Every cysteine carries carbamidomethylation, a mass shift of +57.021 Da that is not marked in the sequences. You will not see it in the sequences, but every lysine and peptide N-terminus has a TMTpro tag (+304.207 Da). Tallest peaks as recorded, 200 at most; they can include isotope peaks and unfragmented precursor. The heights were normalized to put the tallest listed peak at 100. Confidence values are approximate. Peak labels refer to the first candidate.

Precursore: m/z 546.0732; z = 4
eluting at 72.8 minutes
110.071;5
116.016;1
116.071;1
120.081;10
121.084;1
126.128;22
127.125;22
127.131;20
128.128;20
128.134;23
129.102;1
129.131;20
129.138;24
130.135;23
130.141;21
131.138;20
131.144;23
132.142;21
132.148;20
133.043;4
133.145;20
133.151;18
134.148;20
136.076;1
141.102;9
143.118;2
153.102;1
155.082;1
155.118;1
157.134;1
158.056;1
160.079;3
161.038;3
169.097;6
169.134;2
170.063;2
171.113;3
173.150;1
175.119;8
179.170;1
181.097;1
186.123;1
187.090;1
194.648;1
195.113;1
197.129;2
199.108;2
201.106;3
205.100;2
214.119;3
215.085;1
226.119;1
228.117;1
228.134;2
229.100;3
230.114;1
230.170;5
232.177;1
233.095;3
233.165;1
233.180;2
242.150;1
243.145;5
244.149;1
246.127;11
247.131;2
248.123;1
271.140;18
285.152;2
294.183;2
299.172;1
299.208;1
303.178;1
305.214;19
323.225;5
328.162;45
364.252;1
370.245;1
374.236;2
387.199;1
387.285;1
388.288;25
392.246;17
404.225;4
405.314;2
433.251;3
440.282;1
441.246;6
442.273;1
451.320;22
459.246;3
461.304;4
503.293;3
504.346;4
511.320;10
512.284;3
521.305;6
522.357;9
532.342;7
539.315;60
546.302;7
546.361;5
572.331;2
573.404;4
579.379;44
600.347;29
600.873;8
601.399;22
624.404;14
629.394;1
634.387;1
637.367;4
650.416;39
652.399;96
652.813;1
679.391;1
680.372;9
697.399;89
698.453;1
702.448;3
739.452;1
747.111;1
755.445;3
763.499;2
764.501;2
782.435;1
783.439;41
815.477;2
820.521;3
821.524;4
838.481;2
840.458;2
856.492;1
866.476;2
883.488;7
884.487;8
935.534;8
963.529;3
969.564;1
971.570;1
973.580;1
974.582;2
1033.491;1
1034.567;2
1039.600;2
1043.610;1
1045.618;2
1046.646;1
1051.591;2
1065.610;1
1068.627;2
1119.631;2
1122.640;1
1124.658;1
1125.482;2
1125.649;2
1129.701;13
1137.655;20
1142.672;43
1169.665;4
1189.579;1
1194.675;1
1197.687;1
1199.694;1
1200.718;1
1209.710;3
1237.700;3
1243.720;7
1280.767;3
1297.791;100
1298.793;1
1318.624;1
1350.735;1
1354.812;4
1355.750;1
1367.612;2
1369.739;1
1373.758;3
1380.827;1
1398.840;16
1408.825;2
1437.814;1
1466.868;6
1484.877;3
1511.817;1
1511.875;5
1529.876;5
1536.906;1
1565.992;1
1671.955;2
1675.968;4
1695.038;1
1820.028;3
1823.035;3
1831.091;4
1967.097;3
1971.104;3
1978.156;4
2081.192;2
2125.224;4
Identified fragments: 175.119 [y1 +R] | 303.178 [y2 +Q] | 404.225 [y3 +T] | 503.293 [y4 +V] | 600.347 [y5 +P] | 697.399 [y6 +P] | 1129.701 [y7 +K] | 600.873 [y8 2+ +A] | 1297.791 [y9 +P] | 1398.840 [y10 +T] | 1529.876 [y11 +M] | 392.246 [b1 +S] | 539.315 [b2 +F] | 652.399 [b3 +L] | 783.439 [b4 +M] | 884.487 [b5 +T] | 1484.877 [b8 +PAK] | 387.199 [y3-NH3] | 243.145 [y4-H2O 2+] | 679.391 [y6-H2O] | 680.372 [y6-NH3] | 1280.767 [y9-NH3] | 1380.827 [y10-H2O] | 1511.875 [y11-H2O] | 521.305 [b2-H2O] | 634.387 [b3-H2O] | 866.476 [b5-H2O] | 963.529 [b6-H2O] | 1034.567 [b7-H2O] | 1466.868 [b8-H2O] | 364.252 [a1] | 511.320 [a2] | 624.404 [a3] | 755.445 [a4] | 856.492 [a5] | 141.102 [int(PA-CO)] | 169.097 [int(PA)] | 169.134 [int(PV-CO)] | 171.113 [int(TP-CO)] | 181.097 [int(TP-H2O)] | 195.113 [int(PP)] | 197.129 [int(PV)] | 199.108 [int(TP)] | 205.100 [int(MT-CO)] | 215.085 [int(MT-H2O)] | 230.114 [int(TQ)] | 233.095 [int(MT)] | 294.183 [int(PPV)] | 504.346 [int(AK)] | 601.399 [int(PAK)] | 698.453 [int(PAKP)] | 702.448 [int(TPAK)] | 120.081 [imm(F)] | 305.214 [whole tag] | 126.128 [tag reporter] | 127.125 [tag reporter] | 127.131 [tag reporter] | 128.128 [tag reporter] | 128.134 [tag reporter] | 129.131 [tag reporter] | 129.138 [tag reporter] | 130.135 [tag reporter] | 130.141 [tag reporter] | 131.138 [tag reporter] | 131.144 [tag reporter] | 132.142 [tag reporter] | 132.148 [tag reporter] | 133.145 [tag reporter] | 133.151 [tag reporter] | 134.148 [tag reporter] | 121.084 [imm(F) M+1] | 1298.793 [y9 M+1]
Candidates:
1. SFLMTPAKPPVTQR (0.99)
Calculated mass: 2180.2637 Da
Error: +0.0 ppm
Explained intensity: 66%
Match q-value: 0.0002
Measured neutral mass: 2180.264 Da
Order not shown by the fragments: none

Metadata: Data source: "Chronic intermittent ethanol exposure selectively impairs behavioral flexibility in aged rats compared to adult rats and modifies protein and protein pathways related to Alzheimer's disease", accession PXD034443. The sample derives from Rattus norvegicus. Experimental condition: material: hippocampus; time: young adult (8 weeks old at start); tmt mix: ethanol gavage and water gavage rats; fraction: 1. Digest: trypsin. For these measurements the instrument was Q Exactive HF.